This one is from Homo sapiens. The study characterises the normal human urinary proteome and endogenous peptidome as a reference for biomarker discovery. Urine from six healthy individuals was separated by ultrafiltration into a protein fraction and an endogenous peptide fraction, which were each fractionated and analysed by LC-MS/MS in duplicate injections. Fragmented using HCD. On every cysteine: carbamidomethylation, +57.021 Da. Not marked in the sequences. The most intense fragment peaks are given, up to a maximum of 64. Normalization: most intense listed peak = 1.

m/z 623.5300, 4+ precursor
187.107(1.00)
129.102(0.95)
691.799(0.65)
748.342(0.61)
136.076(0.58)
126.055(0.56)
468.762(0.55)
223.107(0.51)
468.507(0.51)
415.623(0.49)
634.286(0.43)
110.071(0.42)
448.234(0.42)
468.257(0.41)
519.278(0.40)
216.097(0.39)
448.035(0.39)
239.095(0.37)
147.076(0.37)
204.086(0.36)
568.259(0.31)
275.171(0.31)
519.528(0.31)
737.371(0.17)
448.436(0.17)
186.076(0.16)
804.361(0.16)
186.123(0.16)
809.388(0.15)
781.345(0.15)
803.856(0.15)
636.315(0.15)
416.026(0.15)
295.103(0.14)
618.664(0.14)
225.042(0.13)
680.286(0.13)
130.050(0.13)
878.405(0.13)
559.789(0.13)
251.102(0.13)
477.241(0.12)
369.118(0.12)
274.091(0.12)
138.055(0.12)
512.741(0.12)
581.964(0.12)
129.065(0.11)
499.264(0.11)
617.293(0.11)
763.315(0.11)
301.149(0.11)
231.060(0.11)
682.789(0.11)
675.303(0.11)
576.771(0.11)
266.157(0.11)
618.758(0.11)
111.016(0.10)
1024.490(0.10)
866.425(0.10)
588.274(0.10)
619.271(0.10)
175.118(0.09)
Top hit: GKDSYETSQLDDQSAETHSHKQ [confident, 99%]
Modifications: none
Chemical formula: C101H155N31O43
Precursor error: +0.6 ppm
Intensity explained: 36%
Bond coverage: 15 of 21
Protein match: Osteopontin (SPP1, P10451)
Location: 221-242
Fragment matches: 110.071: immonium H, 129.065: y(1)-H2O, 130.050: y(1)-NH3, 136.076: immonium Y, 147.076: y(1), 186.123: b(2), 275.171: y(2), 301.149: b(3), 499.264: y(4), 512.741: y(9)²⁺, 568.259: y(10)-NH3²⁺, 576.771: y(10)²⁺, 619.271: prec-NH3⁴⁺, 634.286: y(11)²⁺, 636.315: y(5), 680.286: b(6), 682.789: y(12)-H2O²⁺, 691.799: y(12)²⁺, 737.371: y(6), 748.342: y(13)²⁺, 763.315: b(7)-H2O, 781.345: b(7), 803.856: y(14)-NH3²⁺, 804.361: y(14)-NH3²⁺ M+1, 866.425: y(7), 1024.490: y(9)